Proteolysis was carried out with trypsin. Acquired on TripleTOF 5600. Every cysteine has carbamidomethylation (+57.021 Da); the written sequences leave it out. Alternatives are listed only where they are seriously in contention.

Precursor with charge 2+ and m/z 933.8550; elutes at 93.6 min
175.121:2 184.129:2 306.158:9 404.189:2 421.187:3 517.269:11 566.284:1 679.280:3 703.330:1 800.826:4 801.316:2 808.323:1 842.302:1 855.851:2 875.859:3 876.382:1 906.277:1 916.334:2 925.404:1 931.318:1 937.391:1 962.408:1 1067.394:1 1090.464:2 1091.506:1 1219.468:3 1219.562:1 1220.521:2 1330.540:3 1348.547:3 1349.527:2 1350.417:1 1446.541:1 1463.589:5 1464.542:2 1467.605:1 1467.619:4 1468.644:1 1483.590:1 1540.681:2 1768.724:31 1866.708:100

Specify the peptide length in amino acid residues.
Length: 15 residues.

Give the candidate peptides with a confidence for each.
S(ph)VHDEEEEEADINDR
Probability: 99%
Also possible: none found

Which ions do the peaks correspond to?
| m/z | ion |
|---|---|
| 175.121 | y1 +R |
| 404.189 | y3 +ND |
| 517.269 | y4 +I |
| 703.330 | y6 +AD |
| 1090.464 | y9 +EEE |
| 1348.547 | y11 +EE |
| 1463.589 | y12 +D |
| 800.826 | y13++ +H |
| 906.277 | b7 |
| 1350.417 | b11 |
| 1330.540 | y11-H2O |
| 1446.541 | y12-NH3 |
| 306.158 | b3-H3PO4 |
| 421.187 | b4-H3PO4 |
| 679.280 | b6-H3PO4 |
| 808.323 | b7-H3PO4 |
| 1866.708 | parent |

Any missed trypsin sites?
It has none.

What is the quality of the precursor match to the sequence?
Taking 933.8549 as the calculated m/z, the error equals +0.1 ppm.